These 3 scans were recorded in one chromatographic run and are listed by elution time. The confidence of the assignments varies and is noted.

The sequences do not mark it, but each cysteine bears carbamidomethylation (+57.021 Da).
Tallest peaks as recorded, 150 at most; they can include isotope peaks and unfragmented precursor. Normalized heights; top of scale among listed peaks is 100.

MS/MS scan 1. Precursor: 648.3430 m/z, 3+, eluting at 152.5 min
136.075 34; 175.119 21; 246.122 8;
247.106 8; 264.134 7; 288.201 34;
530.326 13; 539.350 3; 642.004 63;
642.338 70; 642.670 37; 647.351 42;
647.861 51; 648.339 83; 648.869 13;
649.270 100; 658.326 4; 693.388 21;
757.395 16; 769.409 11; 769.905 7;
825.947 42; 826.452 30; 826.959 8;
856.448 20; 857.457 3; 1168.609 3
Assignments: immonium Y at 136.075 | y1 at 175.119 | a2 at 264.134 | y2 at 288.201 | y4 at 530.326 | precursor-18^3 at 642.004 | precursor-18^3 isotope at 642.338 | precursor-18^3 2nd isotope at 642.670 | b5-17 at 658.326 | y5 at 693.388 | b6-17 at 757.395 | y12^2 at 769.409 | y12^2 isotope at 769.905 | y13^2 at 825.947 | y13^2 isotope at 826.452 | y13^2 2nd isotope at 826.959 | y6 at 856.448 | y6 isotope at 857.457
Top hit: QYLNRVPSQYYLELR at M+1 (prob. 99%)
Share of listed intensity explained: 59%
Bonds covered: 7 of 14

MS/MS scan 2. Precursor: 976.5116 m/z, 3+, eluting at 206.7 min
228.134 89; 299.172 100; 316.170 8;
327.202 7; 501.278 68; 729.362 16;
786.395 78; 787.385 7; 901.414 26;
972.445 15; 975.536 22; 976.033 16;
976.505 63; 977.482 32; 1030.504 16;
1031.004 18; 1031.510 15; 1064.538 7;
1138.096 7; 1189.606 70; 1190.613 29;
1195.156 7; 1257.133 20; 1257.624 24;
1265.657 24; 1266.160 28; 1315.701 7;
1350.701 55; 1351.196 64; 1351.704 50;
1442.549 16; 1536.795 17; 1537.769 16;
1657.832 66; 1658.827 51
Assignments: b2 at 228.134 | b3 at 299.172 | precursor^3 at 976.505 | y10 at 1189.606 | y10 isotope at 1190.613 | y22-17^2 at 1257.133 | y22-17^2 isotope at 1257.624 | y22^2 at 1265.657 | y22^2 isotope at 1266.160 | y24^2 at 1350.701 | y24^2 isotope at 1351.196 | y24^2 2nd isotope at 1351.704 | y14 at 1657.832 | y14 isotope at 1658.827
Top hit: VQAVQQFGGNIKPEQ[+0.9840]LPVELFEEQAK (prob. 50%) / anything else (prob. 50%)

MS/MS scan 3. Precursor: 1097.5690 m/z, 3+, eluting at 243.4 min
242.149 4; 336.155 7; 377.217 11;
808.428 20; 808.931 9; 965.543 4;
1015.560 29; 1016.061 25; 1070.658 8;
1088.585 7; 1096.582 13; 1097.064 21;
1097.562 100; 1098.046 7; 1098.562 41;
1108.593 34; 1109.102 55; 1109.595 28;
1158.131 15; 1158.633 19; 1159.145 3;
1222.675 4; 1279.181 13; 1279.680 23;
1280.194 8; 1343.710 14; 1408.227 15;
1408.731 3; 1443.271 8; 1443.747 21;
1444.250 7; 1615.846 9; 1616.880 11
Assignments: b3 at 242.149 | y15^2 at 808.428 | y15^2 isotope at 808.931 | y19^2 at 1015.560 | y19^2 isotope at 1016.061 | y10 at 1070.658 | precursor^3 at 1097.562 | y20^2 at 1108.593 | y20^2 isotope at 1109.102 | y20^2 2nd isotope at 1109.595 | y21^2 at 1158.131 | y21^2 isotope at 1158.633 | y21^2 2nd isotope at 1159.145 | y23^2 at 1279.181 | y23^2 isotope at 1279.680 | y24^2 at 1343.710 | y25^2 at 1408.227 | y25^2 isotope at 1408.731 | y26^2 at 1443.747 | y26^2 isotope at 1444.250 | y15 at 1615.846
Top hit: LAGYAEQ[+0.9840]NQVWTSLIGMGYHGTITPTVILR (prob. 60%) / LAGYAEQN[+0.9840]QVWTSLIGMGYHGTITPTVILR (prob. 15%) / LAGYAEQNQ[+0.9840]VWTSLIGMGYHGTITPTVILR (prob. 5%) / anything else (prob. 20%)

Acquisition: Biological source: Pseudomonas putida KT2440. Sample conditions: strain: PaW85 (KT2440 isogenic); material: whole cells; genotype: rluA deletion; medium: M9 glucose + casamino acids; time: mid-log phase. Enzyme used for proteolysis: trypsin. The experiment used LTQ Orbitrap XL as its mass spectrometer.